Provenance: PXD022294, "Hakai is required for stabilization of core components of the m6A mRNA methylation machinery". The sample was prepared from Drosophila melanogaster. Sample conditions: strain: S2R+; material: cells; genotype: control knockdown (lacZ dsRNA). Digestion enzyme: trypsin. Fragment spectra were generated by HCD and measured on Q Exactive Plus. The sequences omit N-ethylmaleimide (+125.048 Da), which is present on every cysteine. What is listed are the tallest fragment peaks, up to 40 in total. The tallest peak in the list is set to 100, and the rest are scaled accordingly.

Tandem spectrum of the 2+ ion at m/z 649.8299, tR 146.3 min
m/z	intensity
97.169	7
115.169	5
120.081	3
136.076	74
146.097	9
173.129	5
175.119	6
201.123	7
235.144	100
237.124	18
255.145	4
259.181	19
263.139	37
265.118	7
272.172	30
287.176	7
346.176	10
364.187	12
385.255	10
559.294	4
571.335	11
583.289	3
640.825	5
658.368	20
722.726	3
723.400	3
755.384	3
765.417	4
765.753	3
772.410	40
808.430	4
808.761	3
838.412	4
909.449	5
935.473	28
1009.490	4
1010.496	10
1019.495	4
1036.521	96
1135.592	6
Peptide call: YVTYNSWLPR, secure
Elemental formula: C62H87N15O16
Theoretical neutral mass: 1297.6455 Da
Mass error: -0.2 ppm
Intensity explained: 85%
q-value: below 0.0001
Taxon: Drosophila melanogaster
Order not shown by the fragments: none
Fragment assignments: {"y1": 175.12, "y2": 272.17, "y3": 385.26, "y4": 571.34, "y5": 658.37, "y6": 772.41, "y7": 935.47, "y8": 1036.52, "y9": 1135.59, "b2": 263.14, "b3": 364.19, "y2-NH3": 255.15, "y6-NH3": 755.38, "y8-NH3": 1019.50, "y9-H2O++": 559.29, "b3-H2O": 346.18, "a2": 235.14, "prec-H2O++": 640.83, "internal-VT-CO": 173.13, "internal-VT": 201.12, "internal-TY-CO": 237.12, "internal-TY": 265.12, "Y immonium": 136.08}